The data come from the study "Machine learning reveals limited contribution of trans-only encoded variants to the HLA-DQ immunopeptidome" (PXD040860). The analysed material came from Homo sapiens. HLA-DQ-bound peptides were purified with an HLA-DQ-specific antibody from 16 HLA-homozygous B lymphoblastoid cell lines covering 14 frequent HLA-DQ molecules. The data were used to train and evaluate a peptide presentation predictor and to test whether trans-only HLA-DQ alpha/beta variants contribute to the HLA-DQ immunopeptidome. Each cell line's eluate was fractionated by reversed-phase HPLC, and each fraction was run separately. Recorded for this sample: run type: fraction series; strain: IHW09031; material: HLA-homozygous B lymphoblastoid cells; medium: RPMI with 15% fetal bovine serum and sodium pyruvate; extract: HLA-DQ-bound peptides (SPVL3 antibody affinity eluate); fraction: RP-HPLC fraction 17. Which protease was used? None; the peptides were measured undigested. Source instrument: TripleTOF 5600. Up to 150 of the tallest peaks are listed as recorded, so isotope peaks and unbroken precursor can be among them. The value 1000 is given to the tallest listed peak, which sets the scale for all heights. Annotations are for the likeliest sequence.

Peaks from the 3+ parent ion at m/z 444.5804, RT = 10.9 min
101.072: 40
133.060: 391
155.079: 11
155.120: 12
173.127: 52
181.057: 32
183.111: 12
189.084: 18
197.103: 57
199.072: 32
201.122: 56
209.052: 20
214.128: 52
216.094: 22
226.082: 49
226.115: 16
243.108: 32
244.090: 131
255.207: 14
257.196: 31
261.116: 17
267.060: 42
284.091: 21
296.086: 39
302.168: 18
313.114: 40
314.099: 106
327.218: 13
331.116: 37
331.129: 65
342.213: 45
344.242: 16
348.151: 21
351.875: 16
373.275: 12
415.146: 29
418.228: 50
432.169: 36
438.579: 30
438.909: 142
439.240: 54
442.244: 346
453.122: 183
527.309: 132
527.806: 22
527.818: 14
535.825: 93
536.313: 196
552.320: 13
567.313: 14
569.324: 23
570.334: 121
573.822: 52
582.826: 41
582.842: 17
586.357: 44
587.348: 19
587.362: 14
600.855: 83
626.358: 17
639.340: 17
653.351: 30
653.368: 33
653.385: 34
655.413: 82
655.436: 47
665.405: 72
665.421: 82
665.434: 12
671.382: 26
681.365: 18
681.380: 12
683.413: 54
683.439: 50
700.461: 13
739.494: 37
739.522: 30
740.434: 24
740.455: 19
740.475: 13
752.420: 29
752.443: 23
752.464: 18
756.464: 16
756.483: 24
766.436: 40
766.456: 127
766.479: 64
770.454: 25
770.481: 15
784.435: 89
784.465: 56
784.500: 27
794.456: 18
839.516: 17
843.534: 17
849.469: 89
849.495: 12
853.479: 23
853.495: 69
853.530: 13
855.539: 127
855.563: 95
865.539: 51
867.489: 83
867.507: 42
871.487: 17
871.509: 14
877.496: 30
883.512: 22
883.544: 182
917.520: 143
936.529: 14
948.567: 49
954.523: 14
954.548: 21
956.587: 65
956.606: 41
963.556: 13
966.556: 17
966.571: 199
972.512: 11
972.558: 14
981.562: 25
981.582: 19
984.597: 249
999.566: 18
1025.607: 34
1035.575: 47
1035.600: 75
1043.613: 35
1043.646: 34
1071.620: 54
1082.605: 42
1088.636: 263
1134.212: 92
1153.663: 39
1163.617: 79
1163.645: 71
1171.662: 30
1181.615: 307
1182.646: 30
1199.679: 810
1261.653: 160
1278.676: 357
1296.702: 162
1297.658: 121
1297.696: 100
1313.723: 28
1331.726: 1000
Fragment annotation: y1 +N 133.060 | y2 +Q 261.116 | y3 +S 348.151 | b2 +GR 214.128 | b3 +L 327.218 | b4 +D 442.244 | b5 +K 570.334 | b6 +L 683.413 | b6^2 342.213 | b7 +T 784.465 | b8 +V 883.544 | b9 +T 984.597 | b10 +S 1071.620 | b10^2 536.313 | b11 +Q 1199.679 | y2-18 243.108 | y2-17 244.090 | y3-17 331.129 | y4-17 432.169 | b2-17 197.103 | b5-18 552.320 | b6-18 665.405 | b7-18 766.456 | b8-18 865.539 | b9-18 966.571 | b10-18^2 527.309 | b11-17 1182.646 | a7 756.464 | a8 855.539 | a9 956.587 | a10 1043.613 | p-18^3 438.579 | p-17^3 438.909 | p 1331.726 | int(TVT) 302.168 | imm. Q 101.072 | p-17^3 isotope 439.240 | b10-18^2 isotope 527.806 | b10-18^2 isotope 527.818
Proposed sequence: GRLDKLTVTSQN
Chance of being right: 0.99
Also possible: n/a
Modifications: none | Calculated mass: 1330.7205 Da | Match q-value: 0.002 | Organism: Homo sapiens | Neutral mass: 1330.719 Da